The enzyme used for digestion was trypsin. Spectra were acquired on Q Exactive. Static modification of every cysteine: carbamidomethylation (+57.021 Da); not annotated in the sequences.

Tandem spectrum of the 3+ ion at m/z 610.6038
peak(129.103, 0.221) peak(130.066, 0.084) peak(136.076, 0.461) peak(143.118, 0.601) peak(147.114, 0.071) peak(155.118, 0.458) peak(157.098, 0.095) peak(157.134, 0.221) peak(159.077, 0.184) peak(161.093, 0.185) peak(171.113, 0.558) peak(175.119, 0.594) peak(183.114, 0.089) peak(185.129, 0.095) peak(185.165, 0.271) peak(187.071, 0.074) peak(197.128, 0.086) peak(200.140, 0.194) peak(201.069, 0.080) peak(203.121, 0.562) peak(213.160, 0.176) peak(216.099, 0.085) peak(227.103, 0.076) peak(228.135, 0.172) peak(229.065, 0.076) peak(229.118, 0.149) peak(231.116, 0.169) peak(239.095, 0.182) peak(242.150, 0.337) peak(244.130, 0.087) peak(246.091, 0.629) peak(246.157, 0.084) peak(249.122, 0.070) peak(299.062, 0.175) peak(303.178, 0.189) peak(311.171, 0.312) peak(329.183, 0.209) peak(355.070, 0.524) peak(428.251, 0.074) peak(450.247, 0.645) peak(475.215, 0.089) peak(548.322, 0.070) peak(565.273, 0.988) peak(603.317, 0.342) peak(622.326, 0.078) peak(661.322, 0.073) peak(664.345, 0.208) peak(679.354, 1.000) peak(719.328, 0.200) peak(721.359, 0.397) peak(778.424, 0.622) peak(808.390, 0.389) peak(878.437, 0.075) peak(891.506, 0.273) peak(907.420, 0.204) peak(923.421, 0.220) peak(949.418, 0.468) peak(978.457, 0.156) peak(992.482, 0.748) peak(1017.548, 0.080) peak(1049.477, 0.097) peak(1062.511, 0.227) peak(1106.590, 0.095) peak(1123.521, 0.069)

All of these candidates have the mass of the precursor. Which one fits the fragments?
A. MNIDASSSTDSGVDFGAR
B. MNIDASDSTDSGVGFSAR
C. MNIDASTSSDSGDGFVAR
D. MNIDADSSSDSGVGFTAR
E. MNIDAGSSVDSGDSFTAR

Option A. The matched b and y ions number 10 for A, 3 for B, 7 for C, 3 for D and 3 for E.

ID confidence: 0.99
Fragment matches: [(175.119, "y1"), (246.157, "y2"), (303.178, "y3"), (450.247, "y4"), (565.273, "y5"), (664.345, "y6"), (721.359, "y7"), (808.390, "y8"), (923.421, "y9"), (246.091, "b2"), (229.065, "b2-NH3"), (244.130, "internal SGV")]